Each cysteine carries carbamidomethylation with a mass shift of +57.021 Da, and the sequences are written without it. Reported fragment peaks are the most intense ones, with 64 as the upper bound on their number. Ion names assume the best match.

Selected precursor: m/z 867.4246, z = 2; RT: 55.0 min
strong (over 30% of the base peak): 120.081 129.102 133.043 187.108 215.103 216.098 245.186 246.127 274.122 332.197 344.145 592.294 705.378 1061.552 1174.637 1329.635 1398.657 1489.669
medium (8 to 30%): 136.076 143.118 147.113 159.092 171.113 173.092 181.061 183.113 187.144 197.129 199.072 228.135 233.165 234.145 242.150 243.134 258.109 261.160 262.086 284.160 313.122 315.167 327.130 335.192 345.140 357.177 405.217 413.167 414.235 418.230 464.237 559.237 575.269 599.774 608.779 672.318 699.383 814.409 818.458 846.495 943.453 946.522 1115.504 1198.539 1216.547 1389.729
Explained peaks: y2 +IL = 245.186, y3 +C = 405.217, b4 = 414.235, b6 +WV = 699.383, b7 +D = 814.409, b8 +E = 943.453, b10 +GD = 1115.504, b11 +T = 1216.547, b11++ = 608.779, b12 +L = 1329.635, b13 +C = 1489.669, b11-H2O = 1198.539, b11-H2O++ = 599.774, internal VDE = 344.145, imm. C(cam) = 133.043, imm. W = 159.092
Top hit: KIGDWVDEGDTLCIL (0.99)
Modified residues: only the fixed ones
Precursor mass error: +0.3 ppm
Bond coverage: 8 of 14
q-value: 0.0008
Neutral mass: 1732.835 Da

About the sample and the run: Sample details: organism: SEM1b microbial consortium (Ruminiclostridium thermocellum, Coprothermobacter proteolyticus, Methanothermobacter thermautotrophicus and others); material: cells from culture; medium: spruce cellulose medium; time: 38 h. Cleavage enzyme: trypsin. Fragmentation: HCD; instrument: Q Exactive.